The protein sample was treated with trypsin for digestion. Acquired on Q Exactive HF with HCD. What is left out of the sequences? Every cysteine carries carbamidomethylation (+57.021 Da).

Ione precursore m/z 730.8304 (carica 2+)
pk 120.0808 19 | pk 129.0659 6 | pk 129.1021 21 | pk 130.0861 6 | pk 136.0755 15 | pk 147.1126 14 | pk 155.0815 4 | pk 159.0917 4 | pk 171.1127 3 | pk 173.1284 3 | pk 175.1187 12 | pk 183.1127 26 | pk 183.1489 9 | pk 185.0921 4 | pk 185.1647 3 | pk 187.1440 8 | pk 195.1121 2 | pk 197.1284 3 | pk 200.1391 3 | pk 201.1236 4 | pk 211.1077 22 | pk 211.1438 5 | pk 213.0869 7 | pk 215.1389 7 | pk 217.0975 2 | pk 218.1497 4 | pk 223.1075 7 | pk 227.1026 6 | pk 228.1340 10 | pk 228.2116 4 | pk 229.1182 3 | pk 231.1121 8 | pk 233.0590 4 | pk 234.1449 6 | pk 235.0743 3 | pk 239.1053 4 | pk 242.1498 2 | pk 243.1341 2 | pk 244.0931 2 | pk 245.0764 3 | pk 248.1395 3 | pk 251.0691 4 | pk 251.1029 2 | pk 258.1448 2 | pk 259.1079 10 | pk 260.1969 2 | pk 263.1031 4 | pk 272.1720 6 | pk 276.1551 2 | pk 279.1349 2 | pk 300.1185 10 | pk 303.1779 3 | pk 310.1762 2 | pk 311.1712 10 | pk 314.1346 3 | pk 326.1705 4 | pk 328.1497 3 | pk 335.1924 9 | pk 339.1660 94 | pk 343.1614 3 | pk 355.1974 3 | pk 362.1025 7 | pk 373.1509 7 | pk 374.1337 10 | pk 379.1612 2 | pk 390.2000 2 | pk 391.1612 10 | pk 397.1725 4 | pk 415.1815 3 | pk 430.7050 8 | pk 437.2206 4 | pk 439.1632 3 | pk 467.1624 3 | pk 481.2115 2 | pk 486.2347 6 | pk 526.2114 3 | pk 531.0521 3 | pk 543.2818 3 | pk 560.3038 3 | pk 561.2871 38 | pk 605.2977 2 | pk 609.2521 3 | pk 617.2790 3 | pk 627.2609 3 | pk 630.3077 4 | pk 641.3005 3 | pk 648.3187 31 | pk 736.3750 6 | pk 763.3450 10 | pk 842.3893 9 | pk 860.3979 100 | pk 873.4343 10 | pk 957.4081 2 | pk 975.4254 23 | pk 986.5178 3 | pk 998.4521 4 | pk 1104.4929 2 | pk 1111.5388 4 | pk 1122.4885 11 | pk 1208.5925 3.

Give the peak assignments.
147.1126 -> y1 | 234.1449 -> y2 | 335.1924 -> y3 | 561.2871 -> y5 | 648.3187 -> y6 | 763.3450 -> y7 | 860.3979 -> y8 | 430.7050 -> y8^2 | 975.4254 -> y9 | 1122.4885 -> y10 | 211.1077 -> b2 | 339.1660 -> b3 | 486.2347 -> b4 | 129.1021 -> y1-H2O | 130.0861 -> y1-NH3 | 543.2818 -> y5-H2O | 630.3077 -> y6-H2O | 842.3893 -> y8-H2O | 957.4081 -> y9-H2O | 1104.4929 -> y10-H2O | 183.1127 -> a2 | 311.1712 -> a3 | 185.0921 -> internal SP | 200.1391 -> internal VQ-CO | 213.0869 -> internal DP | 227.1026 -> internal PE | 228.1340 -> internal VQ | 263.1031 -> internal FD | 300.1185 -> internal PDS | 314.1346 -> internal SPE | 328.1497 -> internal PET | 391.1612 -> internal QFD | 397.1725 -> internal PDSP | 415.1815 -> internal SPET | 526.2114 -> internal PDSPE | 627.2609 -> internal PDSPET | 120.0808 -> immonium F

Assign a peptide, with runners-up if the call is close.
[Gln->pyro-Glu]-QVQFDPDSPETSK
Posterior probability: 0.99
Other possibilities: none